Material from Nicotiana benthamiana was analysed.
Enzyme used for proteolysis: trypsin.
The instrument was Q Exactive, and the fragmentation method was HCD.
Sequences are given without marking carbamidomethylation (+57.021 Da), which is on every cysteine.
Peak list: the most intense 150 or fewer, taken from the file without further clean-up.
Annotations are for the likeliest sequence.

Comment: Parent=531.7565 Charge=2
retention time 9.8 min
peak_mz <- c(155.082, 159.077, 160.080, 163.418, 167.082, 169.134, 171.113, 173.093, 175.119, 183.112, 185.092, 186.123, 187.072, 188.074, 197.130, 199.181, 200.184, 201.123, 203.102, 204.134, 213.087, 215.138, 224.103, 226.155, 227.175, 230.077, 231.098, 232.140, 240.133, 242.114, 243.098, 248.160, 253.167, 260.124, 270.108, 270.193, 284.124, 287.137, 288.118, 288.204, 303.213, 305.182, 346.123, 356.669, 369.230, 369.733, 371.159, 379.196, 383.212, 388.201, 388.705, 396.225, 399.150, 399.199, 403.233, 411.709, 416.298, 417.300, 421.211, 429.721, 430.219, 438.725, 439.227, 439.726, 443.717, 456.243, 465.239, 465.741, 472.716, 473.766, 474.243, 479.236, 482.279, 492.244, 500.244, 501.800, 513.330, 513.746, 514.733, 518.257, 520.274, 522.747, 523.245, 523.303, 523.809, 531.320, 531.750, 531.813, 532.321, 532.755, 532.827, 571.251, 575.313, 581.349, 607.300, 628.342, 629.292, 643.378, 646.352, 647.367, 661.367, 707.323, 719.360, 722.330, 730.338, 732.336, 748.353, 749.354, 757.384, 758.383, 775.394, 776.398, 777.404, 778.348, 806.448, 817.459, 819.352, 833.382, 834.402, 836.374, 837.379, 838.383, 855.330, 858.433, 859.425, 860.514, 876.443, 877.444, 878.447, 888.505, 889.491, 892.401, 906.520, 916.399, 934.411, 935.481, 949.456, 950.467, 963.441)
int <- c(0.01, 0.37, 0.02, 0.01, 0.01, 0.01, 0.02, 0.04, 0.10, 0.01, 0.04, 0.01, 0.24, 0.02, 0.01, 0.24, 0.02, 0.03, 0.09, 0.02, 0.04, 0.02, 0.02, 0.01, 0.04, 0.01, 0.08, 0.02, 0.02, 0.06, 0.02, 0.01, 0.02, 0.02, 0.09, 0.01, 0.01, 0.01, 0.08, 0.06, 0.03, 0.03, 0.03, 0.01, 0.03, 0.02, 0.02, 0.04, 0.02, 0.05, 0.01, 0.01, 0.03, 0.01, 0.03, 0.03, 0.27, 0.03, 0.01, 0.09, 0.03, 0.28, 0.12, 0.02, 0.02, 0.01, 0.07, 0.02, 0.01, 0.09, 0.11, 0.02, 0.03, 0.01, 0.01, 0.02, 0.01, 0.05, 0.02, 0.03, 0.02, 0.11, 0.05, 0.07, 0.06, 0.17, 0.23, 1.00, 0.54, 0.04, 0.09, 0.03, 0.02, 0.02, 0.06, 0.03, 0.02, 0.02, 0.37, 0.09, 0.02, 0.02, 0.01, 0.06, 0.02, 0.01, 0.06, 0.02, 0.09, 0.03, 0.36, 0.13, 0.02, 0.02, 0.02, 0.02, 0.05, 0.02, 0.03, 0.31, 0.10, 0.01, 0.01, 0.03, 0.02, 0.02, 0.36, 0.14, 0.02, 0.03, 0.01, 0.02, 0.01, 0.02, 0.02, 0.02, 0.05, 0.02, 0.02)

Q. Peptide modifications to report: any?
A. The answer is no.

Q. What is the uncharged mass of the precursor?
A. 1061.498 Da, which is the difference m/z − 1.00728 multiplied by 2.

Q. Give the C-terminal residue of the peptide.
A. Lysine, symbol K.

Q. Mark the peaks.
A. 303.213 (y2), 416.298 (y3), 646.352 (y5), 775.394 (y6), 388.201 (y6++), 876.443 (y7), 438.725 (y7++), 474.243 (y8++), 187.072 (b2), 288.118 (b3), 916.399 (b8), 628.342 (y5-H2O), 757.384 (y6-H2O), 379.196 (y6-H2O++), 858.433 (y7-H2O), 429.721 (y7-H2O++), 465.239 (y8-H2O++), 270.108 (b3-H2O), 399.150 (b4-H2O), 159.077 (a2), 260.124 (a3), 522.747 (p-H2O++), 155.082 (int AT-H2O), 173.093 (int AT), 203.102 (int TE-CO), 213.087 (int TE-H2O), 231.098 (int TE), 270.193 (int LR), 346.123 (int TED), 500.244 (int DDLR), 160.080 (a2 M+1), 188.074 (b2 M+1), 388.705 (y6++ M+1), 417.300 (y3 M+1), 430.219 (y7-H2O++ M+1), 439.227 (y7++ M+1), 439.726 (y7++ M+2), 465.741 (y8-H2O++ M+1), 523.245 (p-H2O++ M+1), 758.383 (y6-H2O M+1), 776.398 (y6 M+1), 777.404 (y6 M+2), 877.444 (y7 M+1), 878.447 (y7 M+2)

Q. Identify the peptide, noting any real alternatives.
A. DATEDDLRK, confident

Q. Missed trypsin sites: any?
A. Missed sites: 1, after R8.

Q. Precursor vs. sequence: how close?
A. theoretical_mz=531.7567; error=-0.4 ppm.

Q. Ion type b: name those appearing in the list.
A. b2, b3 and b8.